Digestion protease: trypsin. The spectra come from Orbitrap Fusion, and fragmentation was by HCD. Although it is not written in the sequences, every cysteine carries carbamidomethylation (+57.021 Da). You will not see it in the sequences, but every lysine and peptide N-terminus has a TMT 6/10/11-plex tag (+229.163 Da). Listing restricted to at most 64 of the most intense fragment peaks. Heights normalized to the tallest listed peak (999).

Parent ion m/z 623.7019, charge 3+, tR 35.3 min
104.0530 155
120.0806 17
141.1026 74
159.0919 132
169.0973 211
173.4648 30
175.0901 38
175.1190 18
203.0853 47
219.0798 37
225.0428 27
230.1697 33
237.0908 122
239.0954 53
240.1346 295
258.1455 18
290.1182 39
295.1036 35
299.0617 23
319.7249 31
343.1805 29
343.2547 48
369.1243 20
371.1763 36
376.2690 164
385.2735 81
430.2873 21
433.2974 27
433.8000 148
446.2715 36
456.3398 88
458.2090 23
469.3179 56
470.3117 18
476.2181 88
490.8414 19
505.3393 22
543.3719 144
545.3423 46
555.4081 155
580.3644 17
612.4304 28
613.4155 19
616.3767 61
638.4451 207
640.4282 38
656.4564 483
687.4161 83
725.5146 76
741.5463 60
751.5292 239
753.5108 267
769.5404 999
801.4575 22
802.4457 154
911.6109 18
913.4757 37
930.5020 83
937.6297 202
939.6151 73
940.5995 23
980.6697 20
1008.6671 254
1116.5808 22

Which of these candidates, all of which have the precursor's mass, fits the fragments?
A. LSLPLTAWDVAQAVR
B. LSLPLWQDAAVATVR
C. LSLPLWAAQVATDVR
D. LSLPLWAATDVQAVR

Answer: B, LSLPLWQDAAVATVR. b and y ions with a match: 7 for A, 13 for B, 8 for C and 8 for D.

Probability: 99%
Matched peaks: 159.09 immonium W, 175.12 y(1), 230.17 whole tag, 343.25 b(1), 430.29 b(2), 446.27 y(4), 543.37 b(3), 545.34 y(5), 612.43 a(4), 616.38 y(6), 640.43 b(4), 687.42 y(7), 725.51 a(5), 753.51 b(5), 802.45 y(8), 913.48 y(9)-NH3, 930.50 y(9), 1116.58 y(10)